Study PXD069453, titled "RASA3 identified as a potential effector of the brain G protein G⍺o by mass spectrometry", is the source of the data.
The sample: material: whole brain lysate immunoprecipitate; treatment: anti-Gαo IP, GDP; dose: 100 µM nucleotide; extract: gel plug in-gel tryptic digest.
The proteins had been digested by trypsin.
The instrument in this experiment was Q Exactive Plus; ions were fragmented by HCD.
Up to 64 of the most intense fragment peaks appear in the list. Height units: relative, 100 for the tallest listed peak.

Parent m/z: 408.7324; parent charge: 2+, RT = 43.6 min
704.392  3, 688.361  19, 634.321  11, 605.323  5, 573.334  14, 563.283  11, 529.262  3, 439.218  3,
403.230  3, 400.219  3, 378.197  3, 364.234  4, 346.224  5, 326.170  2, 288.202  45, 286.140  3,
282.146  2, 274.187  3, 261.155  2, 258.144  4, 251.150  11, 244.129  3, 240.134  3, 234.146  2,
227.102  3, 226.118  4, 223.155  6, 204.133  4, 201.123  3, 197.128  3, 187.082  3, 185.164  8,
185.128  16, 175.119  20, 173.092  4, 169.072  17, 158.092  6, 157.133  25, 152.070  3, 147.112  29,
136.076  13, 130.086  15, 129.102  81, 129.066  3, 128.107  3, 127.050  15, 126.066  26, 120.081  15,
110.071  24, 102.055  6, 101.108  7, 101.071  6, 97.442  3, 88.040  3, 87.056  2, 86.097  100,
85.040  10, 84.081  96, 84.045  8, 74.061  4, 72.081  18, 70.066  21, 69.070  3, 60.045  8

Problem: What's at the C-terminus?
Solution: Arginine, written R.

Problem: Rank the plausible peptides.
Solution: KDGLDLR [95%]

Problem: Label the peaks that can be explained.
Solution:
- L/I immonium, 86.10
- K-17 immonium, 84.08
- y2, 288.20
- y1, 175.12
- y6, 688.36
- y5, 573.33
- a1, 101.11
- y1-17, 158.09
- b2-18, 226.12
- int(DGL), 286.14
- D immonium, 88.04
- prec-17(2+), 400.22
- y3, 403.23
- b2-17, 227.10
- b2, 244.13
- b5, 529.26